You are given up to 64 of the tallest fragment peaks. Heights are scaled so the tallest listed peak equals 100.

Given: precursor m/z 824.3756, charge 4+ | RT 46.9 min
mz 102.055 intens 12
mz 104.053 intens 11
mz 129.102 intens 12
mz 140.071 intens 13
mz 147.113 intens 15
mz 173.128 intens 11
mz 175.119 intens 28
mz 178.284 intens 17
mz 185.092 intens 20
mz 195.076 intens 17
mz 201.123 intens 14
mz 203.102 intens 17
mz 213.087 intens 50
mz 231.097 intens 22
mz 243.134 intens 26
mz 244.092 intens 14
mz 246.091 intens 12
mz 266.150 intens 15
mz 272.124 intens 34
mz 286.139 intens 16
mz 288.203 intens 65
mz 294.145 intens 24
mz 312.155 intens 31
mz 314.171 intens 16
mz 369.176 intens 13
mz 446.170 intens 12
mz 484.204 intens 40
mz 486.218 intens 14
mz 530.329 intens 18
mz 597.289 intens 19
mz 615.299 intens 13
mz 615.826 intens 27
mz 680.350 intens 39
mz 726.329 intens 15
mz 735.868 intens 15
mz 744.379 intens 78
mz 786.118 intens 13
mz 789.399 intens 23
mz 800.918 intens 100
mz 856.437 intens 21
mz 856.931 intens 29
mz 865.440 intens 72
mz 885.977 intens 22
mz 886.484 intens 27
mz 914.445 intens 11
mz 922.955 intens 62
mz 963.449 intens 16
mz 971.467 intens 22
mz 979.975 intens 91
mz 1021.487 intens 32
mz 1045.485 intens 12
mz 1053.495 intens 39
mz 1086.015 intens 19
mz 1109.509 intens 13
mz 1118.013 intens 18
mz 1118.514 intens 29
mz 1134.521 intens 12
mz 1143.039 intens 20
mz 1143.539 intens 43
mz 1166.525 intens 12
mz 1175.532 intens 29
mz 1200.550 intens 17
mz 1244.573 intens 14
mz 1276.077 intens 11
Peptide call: ETVGDLEAMNEM[Oxidation]NDELQENARETELELR [0.95]
Modifications: oxidation on M12
Molecular formula: C132H216N38O56S2
Error: +2.1 ppm
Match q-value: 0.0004
Neutral mass: 3293.473 Da
Residues whose order the peaks leave open: E1-T2, V3-L6, A8-N10, N19-E24, L25-E26
Identified fragments: [(175.119, "y1 +R"), (288.203, "y2 +L"), (530.329, "y4 +LE"), (615.826, "y10(2+)"), (680.350, "y11(2+) +E"), (744.379, "y12(2+) +Q"), (800.918, "y13(2+) +L"), (865.440, "y14(2+) +E"), (922.955, "y15(2+) +D"), (979.975, "y16(2+) +N"), (1053.495, "y17(2+) +M[Oxidation]"), (1118.013, "y18(2+) +E"), (1276.077, "y21(2+) +AMN"), (231.097, "b2 +ET"), (615.299, "b6"), (735.868, "y12-17(2+)"), (856.437, "y14-18(2+)"), (856.931, "y14-17(2+)"), (914.445, "y15-17(2+)"), (971.467, "y16-17(2+)"), (1021.487, "y17-64(2+)"), (1086.015, "y18-64(2+)"), (1109.509, "y18-17(2+)"), (1166.525, "y19-17(2+)"), (213.087, "b2-18"), (312.155, "b3-18"), (369.176, "b4-18"), (484.204, "b5-18"), (597.289, "b6-18"), (726.329, "b7-18"), (102.055, "a1"), (203.102, "a2"), (173.128, "internal-TV-28"), (201.123, "internal-TV"), (243.134, "internal-LE"), (244.092, "internal-NE"), (246.091, "internal-MN"), (272.124, "internal-VGD"), (286.139, "internal-GDL"), (314.171, "internal-LEA"), (446.170, "internal-EAMN"), (486.218, "internal-DELQ"), (104.053, "Imm-M"), (1118.514, "y18(2+)+i")]

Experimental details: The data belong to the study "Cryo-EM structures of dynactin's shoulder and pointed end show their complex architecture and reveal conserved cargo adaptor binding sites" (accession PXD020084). Biological source: Homo sapiens. Purified dynactin crosslinked with BS3, acetone precipitated, reduced, alkylated, Lys-C/trypsin digested; crosslinks enriched by SCX or peptide SEC fractionation; nanoLC on 50 cm EASY-Spray column, Orbitrap Fusion Lumos data-dependent acquisition. Recorded for this sample: run type: fraction series; material: purified dynactin complex from brain; treatment: BS3 crosslinking; dose: 1.5 mM BS3; time: 2 hours crosslinking at 4 °C; extract: peptide size exclusion crosslink enrichment; fraction: SEC fraction 10. Digested with trypsin. The mass spectrometer used for acquisition was Orbitrap Fusion Lumos.